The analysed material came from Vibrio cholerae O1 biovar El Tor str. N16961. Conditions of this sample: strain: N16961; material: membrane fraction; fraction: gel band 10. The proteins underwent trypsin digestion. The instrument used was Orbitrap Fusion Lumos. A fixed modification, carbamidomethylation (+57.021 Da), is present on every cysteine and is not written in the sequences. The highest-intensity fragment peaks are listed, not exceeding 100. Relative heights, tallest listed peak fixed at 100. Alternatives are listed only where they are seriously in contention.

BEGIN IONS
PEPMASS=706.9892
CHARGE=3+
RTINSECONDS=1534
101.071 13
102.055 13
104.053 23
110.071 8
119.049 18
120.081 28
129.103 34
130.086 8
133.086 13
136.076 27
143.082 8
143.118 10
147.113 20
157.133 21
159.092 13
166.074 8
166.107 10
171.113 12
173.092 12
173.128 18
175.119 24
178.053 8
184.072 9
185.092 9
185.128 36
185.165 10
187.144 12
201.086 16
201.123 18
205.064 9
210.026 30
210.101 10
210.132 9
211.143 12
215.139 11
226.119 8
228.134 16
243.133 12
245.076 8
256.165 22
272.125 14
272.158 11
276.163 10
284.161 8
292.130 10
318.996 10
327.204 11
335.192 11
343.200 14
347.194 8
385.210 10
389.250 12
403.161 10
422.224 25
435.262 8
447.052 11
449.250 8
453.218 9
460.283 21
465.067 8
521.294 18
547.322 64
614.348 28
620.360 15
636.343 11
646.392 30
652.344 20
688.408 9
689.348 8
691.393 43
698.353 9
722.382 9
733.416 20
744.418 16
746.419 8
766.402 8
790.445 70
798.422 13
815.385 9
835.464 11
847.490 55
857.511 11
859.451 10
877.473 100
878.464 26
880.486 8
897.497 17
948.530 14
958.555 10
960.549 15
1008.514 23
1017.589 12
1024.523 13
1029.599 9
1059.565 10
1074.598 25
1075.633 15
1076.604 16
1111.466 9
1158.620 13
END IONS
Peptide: IAAEMVDSM(+15.99)M(+15.99)MSGSVSAITR
Estimated confidence: 35%
Other possibilities: IAAEM(+15.99)VDSMM(+15.99)MSGSVSAITR (25%); IAAEM(+15.99)VDSM(+15.99)MMSGSVSAITR (25%); IAAEMVDSM(+15.99)MM(+15.99)SGSVSAITR (5%)
Too few site-determining ions to place the modification firmly.
Protein match: Penicillin-binding protein activator LpoB (VC_1894, Q9KQV4) | Observed mass: 2117.946 Da
Peak annotations for the leading candidate:
877.473  y9
790.445  y8
547.322  y5
185.128  b2
646.392  y6
175.119  y1
104.053  imm M
1008.514  y10
256.165  b3
157.133  a2
460.283  y4
733.416  y7
272.125  internal AAE
102.055  imm E
389.250  y3
272.158  internal SAI
385.210  b4
276.163  y2
403.161  internal AAEM
859.451  y9-18
1111.466  b10
Probably mixed in: KKDELPSVM(+15.99)GGLGVAVVSTSK, 3+, precursor 706.72. Ions: y1 147.113, y3 335.192, y4 422.224, y5 521.294, b5 614.348, y6 620.360, y7 691.393, y9 847.490, y11 1017.589